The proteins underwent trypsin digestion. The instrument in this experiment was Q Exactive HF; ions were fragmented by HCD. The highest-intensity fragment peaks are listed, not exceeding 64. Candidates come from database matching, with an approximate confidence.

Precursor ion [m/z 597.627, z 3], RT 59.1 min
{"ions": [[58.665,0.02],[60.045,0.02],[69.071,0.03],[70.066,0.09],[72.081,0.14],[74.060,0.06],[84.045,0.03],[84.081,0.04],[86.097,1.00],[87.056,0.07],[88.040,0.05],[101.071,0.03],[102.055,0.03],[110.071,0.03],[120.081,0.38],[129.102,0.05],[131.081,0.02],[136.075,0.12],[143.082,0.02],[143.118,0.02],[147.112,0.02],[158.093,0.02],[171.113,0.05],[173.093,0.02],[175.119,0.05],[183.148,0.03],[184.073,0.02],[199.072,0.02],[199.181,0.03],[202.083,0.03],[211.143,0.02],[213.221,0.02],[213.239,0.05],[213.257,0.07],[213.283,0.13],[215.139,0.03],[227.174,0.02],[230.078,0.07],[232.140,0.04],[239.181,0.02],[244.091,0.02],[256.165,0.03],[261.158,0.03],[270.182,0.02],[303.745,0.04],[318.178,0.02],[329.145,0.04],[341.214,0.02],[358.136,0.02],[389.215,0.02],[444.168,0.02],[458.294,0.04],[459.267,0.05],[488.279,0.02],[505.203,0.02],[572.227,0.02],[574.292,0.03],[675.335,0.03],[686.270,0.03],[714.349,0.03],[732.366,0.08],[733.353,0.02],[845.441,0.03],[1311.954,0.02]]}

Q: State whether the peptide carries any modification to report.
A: No modifications to list.

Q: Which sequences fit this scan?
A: NDVDQNFILGTDNLGR
Est. probability: 0.99

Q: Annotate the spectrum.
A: immonium V = 72.081, immonium T = 74.060, immonium Q-NH3 = 84.045, immonium L/I = 86.097, a1 = 87.056, immonium D = 88.040, immonium Q = 101.071, immonium F = 120.081, internal-LG-CO = 143.118, y1-NH3 = 158.093, internal-LG = 171.113, y1 = 175.119, internal-IL-CO = 199.181, a2 = 202.083, internal-IL = 227.174, b2 = 230.078, y2 = 232.140, internal-DQ = 244.091, internal-FI = 261.158, b3 = 329.145, internal-DQN = 358.136, b4 = 444.168, y4 = 459.267, internal-DQNF = 505.203, b5 = 572.227, y5 = 574.292, y6 = 675.335, b6 = 686.270, y7-H2O = 714.349, y7 = 732.366, y8 = 845.441

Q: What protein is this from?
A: Dipeptide/oligopeptide/nickel ABC transporter permease (FTRO_0080160, A0A3F3H2W5), residues 112 to 127.